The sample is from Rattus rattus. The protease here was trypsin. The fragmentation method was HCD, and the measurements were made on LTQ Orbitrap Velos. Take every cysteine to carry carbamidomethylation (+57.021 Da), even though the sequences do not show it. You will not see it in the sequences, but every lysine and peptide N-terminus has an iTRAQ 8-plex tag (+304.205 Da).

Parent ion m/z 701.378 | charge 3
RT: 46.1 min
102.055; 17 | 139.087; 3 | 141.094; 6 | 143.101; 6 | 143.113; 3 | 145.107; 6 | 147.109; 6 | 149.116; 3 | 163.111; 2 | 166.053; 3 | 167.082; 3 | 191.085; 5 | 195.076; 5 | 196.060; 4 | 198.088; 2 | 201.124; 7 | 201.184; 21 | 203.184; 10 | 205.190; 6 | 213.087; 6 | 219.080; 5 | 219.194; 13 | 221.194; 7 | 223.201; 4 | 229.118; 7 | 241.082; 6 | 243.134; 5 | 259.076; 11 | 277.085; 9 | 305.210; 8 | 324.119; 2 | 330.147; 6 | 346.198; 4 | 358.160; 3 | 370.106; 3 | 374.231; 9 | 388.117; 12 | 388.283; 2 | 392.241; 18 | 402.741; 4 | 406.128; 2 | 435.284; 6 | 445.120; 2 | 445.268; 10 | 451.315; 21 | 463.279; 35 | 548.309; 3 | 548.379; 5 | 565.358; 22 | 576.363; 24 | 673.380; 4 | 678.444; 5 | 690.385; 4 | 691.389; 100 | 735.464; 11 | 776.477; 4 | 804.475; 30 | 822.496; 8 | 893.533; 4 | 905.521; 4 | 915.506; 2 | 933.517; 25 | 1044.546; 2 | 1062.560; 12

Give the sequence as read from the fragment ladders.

Neutral mass 2101.112 Da (precursor m/z 701.378, 3+).

y ions: C-terminus first, starting mass water plus a proton (19.018):
y1 451.315: +432.297 = K(+304.21)
y2 565.358: +114.043 = N
y3 678.444: +113.086 = L/I
y4 735.464: +57.020 = G
y5 822.496: +87.032 = S
y6 893.533: +71.037 = A
Remainder from the last y ion to MH+: 1208.59 = a gap (residues unknown)

From a start of one proton (1.007), the b ions read from the N-terminal end:
b1 392.241: +391.234 = S with the terminal +304.21
b2 463.279: +71.038 = A
b3 576.363: +113.084 = L/I
b4 691.389: +115.026 = D
b5 804.475: +113.086 = L/I
b6 933.517: +129.042 = E
b7 1062.560: +129.043 = E

Between the cleavages of b 1062.560 and y 893.533, by the precursor mass: 147.03 = M(+15.99)

Matched peptide: SAIDLEEM[+15.9949]ASGLNK. Calculated mass: 2101.119 Da. Note that the steps do not separate L from I.

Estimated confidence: 0.99
Marked peaks:
451.32	y1
565.36	y2
678.44	y3
735.46	y4
822.50	y5
893.53	y6
392.24	b1
463.28	b2
576.36	b3
691.39	b4
804.48	b5
933.52	b6
1062.56	b7
445.27	b2-H2O
673.38	b4-H2O
915.51	b6-H2O
1044.55	b7-H2O
435.28	a2
776.48	a5
905.52	a6
191.09	internal-M[+15.9949]A-CO
201.12	internal-ID-CO
219.08	internal-M[+15.9949]A
229.12	internal-ID
243.13	internal-LE
259.08	internal-EM[+15.9949]-H2O
277.09	internal-EM[+15.9949]
358.16	internal-DLE
388.12	internal-EEM[+15.9949]-H2O
406.13	internal-EEM[+15.9949]
102.06	imm. E
305.21	cleaved tag